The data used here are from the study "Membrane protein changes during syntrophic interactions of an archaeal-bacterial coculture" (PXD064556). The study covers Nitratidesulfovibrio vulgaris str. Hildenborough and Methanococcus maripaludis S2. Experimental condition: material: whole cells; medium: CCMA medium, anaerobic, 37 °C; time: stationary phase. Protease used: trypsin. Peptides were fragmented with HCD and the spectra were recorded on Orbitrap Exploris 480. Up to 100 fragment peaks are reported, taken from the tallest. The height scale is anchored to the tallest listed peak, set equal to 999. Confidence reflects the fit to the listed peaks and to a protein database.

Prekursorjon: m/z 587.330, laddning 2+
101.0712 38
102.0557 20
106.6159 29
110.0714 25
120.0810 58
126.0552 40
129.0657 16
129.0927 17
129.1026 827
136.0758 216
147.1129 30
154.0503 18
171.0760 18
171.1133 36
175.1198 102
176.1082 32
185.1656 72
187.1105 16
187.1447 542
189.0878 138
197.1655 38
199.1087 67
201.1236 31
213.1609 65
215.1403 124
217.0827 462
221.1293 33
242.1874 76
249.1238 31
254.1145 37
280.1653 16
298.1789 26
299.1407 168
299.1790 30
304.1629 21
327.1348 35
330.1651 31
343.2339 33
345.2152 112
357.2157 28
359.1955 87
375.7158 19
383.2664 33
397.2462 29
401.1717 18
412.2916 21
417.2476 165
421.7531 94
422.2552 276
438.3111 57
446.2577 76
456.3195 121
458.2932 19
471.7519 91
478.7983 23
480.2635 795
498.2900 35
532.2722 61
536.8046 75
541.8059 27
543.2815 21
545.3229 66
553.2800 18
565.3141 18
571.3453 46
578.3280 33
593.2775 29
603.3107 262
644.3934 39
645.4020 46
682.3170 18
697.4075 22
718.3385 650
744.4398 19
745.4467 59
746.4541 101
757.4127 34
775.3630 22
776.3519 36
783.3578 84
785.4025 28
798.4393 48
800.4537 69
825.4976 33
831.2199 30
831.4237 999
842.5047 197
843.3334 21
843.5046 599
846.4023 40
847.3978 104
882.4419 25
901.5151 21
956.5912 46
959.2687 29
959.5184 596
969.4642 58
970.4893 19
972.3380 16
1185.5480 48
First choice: TLKLDADLER
Confidence: 99%
Modifications: none; Formula: C50H88N14O18; Share of listed intensity explained: 47%; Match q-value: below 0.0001; Protein: Large ribosomal subunit protein uL4 (rpl4, P60846); Protein positions: 161-170; Observed mass: 1172.645 Da; Stretches of unproven order: none
Assignments:
y7: 831.4237
y8^2: 480.2635
y6: 718.3385
y8: 959.5184
a2: 187.1447
y5: 603.3107
y3: 417.2476
b2: 215.1403
b4: 456.3195
y1: 175.1198
y8-NH3^2: 471.7519
LK internal: 242.1874
y9^2: 536.8046
y4: 532.2722
b4-H2O: 438.3111
b5: 571.3453
b7: 757.4127
parent-H2O^2: 578.3280
b3: 343.2339
KLD internal: 357.2157
y2: 304.1629
immonium E: 102.0557
Likely co-fragmented peptide: SEIPTVVTPTK, charge 2, m/z 586.34; its peaks: y1 147.1129, b2 217.0827, b3 330.1651, y3 345.2152, y7 745.4467, y8 842.5047